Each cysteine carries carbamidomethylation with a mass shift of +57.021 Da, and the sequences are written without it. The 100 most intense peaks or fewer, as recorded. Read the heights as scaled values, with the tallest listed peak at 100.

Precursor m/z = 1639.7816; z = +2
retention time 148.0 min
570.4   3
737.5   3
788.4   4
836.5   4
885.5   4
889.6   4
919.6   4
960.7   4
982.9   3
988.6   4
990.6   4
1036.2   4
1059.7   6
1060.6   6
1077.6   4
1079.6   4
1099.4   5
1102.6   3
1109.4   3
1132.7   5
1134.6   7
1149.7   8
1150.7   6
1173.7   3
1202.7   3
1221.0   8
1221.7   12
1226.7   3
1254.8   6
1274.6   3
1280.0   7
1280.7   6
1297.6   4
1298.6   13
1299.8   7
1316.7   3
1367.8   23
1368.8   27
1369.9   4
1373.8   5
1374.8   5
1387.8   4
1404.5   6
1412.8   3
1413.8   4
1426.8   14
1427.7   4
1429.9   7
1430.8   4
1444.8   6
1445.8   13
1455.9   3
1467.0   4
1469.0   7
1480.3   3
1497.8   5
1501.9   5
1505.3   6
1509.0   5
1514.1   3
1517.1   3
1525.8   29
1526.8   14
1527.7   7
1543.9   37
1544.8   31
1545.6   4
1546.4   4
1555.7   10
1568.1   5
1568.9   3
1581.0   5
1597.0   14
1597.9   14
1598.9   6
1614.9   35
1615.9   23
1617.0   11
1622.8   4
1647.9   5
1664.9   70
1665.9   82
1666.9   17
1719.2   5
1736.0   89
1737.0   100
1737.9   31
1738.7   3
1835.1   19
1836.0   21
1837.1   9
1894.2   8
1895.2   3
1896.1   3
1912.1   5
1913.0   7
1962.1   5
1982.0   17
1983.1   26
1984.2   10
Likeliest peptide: AVTGGSCPFEAGYFVAPTVFANVEDEMTIAK
P(correct): 90%
Modifications: only the fixed ones
Mass error: +5.3 ppm
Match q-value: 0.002
Protein's organism: Bacillus subtilis
Fragment matches: 919.6 [y8-NH3]; 988.6 [b10-H2O]; 1059.7 [b11-H2O]; 1077.6 [b11]; 1132.7 [y10-NH3]; 1134.6 [b12]; 1149.7 [y10]; 1150.7 [y10 13C]; 1202.7 [y11-H2O]; 1297.6 [b13]; 1367.8 [y12]; 1426.8 [b14-H2O]; 1444.8 [b14]; 1525.8 [b15-H2O]; 1526.8 [b15-H2O 13C]; 1543.9 [b15]; 1544.8 [b15 13C]; 1614.9 [b16]; 1615.9 [b16 13C]; 1647.9 [y15-NH3]; 1664.9 [y15]; 1665.9 [y15 13C]; 1736.0 [y16]; 1737.0 [y16 13C]; 1835.1 [y17]; 1836.0 [y17 13C]; 1912.1 [b19]; 1913.0 [b19 13C]; 1982.0 [y18]

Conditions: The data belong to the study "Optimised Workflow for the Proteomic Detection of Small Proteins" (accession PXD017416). Taxon: Bacillus subtilis subsp. subtilis str. 168. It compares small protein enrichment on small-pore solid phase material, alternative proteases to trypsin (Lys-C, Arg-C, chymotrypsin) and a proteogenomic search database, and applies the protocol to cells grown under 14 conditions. The sample: strain: 168 trp+; material: cells; extract: trypsin digest; method: LTQ Orbitrap Elite, CID. Digest: trypsin. Fragmentation technique: CID. Fragments were measured at unit resolution, so match them within 0.5 m/z.